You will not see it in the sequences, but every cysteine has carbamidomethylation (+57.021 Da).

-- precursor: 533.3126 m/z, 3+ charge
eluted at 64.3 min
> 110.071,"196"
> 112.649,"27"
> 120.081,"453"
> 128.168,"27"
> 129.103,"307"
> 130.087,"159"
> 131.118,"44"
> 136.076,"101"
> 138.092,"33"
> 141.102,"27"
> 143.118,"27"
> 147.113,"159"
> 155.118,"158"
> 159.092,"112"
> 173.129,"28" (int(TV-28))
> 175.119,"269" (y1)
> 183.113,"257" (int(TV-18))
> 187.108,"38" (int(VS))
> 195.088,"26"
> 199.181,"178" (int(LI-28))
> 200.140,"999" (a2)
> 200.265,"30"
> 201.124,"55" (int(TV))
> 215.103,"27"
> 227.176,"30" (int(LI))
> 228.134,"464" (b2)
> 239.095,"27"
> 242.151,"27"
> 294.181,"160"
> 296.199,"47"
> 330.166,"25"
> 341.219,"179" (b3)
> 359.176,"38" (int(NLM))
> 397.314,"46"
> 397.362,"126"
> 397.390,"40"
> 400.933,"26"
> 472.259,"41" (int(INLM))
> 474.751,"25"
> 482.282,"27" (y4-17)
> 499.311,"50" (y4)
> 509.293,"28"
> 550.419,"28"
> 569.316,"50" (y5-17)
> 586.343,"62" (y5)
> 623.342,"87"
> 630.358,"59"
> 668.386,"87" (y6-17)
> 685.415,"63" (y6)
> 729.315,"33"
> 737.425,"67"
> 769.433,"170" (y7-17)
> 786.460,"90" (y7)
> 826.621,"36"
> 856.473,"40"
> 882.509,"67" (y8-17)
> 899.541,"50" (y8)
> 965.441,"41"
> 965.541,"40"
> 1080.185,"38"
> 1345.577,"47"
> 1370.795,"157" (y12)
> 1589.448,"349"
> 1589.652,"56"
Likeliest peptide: NLINLMLTVSPARR
Probability correct: 99%
Molecular formula: C69H124N22O19S; Calculated monoisotopic mass: 1596.9134 Da; Precursor error: +1.6 ppm; Explained intensity: 50%; Bond coverage: 8 of 13; Measured neutral mass: 1596.916 Da

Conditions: Organism of origin: Schistosoma mansoni. Sample conditions: material: esophageal fragment; time: adult, 45 days after mouse infection. Peptides were produced with trypsin as the protease.